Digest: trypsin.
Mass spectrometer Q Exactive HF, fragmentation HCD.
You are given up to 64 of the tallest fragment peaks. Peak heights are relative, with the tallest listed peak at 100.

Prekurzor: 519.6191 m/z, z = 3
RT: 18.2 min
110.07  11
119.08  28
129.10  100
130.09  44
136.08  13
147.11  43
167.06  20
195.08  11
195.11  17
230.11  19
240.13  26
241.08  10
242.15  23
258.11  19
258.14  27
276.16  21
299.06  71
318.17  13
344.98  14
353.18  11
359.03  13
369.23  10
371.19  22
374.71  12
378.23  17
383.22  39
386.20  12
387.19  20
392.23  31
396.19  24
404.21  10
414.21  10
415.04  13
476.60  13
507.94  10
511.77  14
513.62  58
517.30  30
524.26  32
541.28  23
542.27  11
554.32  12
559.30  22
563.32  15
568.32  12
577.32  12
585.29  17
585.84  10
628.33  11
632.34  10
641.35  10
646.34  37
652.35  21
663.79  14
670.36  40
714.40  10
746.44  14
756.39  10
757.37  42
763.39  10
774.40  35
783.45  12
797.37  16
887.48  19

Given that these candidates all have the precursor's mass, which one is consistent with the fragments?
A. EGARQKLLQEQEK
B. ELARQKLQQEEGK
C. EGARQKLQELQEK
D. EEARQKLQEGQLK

C, which is EGARQKLQELQEK.

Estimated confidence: 99%
Interpreted peaks:
147.11: y1+
276.16: y2+
404.21: y3+
517.30: y4+
646.34: y5+
774.40: y6+
887.48: y7+
714.40: y12++
476.60: y12+++
258.11: b3+
414.21: b4+
542.27: b5+
670.36: b6+
783.45: b7+
392.23: b7++
577.32: b10++
641.35: b11++
129.10: y1-H2O+
130.09: y1-NH3+
258.14: y2-H2O+
386.20: y3-H2O+
387.19: y3-NH3+
628.33: y5-H2O+
756.39: y6-H2O+
757.37: y6-NH3+
563.32: y9-H2O++
524.26: b5-H2O+
652.35: b6-H2O+
383.22: b7-H2O++
511.77: b9-H2O++
568.32: b10-H2O++
632.34: b11-H2O++
230.11: a3+
513.62: precursor-H2O+++
242.15: internal-LQ
353.18: internal-LQE-H2O
371.19: internal-LQE